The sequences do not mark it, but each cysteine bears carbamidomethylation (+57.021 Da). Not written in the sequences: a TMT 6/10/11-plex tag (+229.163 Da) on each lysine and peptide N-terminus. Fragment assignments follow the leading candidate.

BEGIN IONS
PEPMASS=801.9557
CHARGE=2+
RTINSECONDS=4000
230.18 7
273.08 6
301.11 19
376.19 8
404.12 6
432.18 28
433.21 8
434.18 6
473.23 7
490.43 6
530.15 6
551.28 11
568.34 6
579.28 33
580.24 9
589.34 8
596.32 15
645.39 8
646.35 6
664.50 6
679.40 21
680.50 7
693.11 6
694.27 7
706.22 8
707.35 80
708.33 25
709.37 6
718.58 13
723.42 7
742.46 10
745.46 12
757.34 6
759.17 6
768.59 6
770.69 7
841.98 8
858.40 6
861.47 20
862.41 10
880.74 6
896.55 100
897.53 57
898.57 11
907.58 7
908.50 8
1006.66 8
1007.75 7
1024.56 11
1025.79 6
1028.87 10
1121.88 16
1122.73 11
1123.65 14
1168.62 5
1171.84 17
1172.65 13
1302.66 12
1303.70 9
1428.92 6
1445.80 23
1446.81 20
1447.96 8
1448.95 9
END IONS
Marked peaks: [(645.39, "y5"), (742.46, "y6 +P"), (896.55, "y8 +PG"), (1024.56, "y9 +Q"), (1302.66, "y11 +MF"), (301.11, "b1 +A"), (432.18, "b2 +M"), (579.28, "b3 +F"), (707.35, "b4 +Q"), (861.47, "b6 +PG"), (1168.62, "b9 +PPL"), (1428.92, "b11 +IF"), (273.08, "a1"), (404.12, "a2"), (551.28, "a3"), (679.40, "a4"), (433.21, "b2 isotope"), (580.24, "b3 isotope"), (708.33, "b4 isotope"), (862.41, "b6 isotope"), (897.53, "y8 isotope"), (1303.70, "y11 isotope")]
Call: AMFQPGPPLIFR
Match confidence: 99%
Mods: only the fixed ones | Calculated monoisotopic mass: 1601.8955 Da | Precursor error: +0.8 ppm | Source protein: U1 small nuclear ribonucleoprotein 70 kDa (PECAL_4P06540, A0A8J2WMU0) | Protein positions: 29-40 | Measured neutral mass: 1601.897 Da | Order taken from the database: P5-G6, P8-L9, I10-F11

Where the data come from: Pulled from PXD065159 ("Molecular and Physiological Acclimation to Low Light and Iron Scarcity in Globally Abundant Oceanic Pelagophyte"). Species of origin: Pelagomonas calceolata. Recorded for this sample: strain: CCMP1756; material: cells; medium: Aquil synthetic seawater; mixed conditions: iron replete, deplete and resupply at high and low light, day and night, plus pooled reference; fraction: 3. Proteins were cut into peptides with trypsin. These are CID spectra acquired on LTQ Orbitrap Velos. Fragment m/z values are accurate only to about 0.5.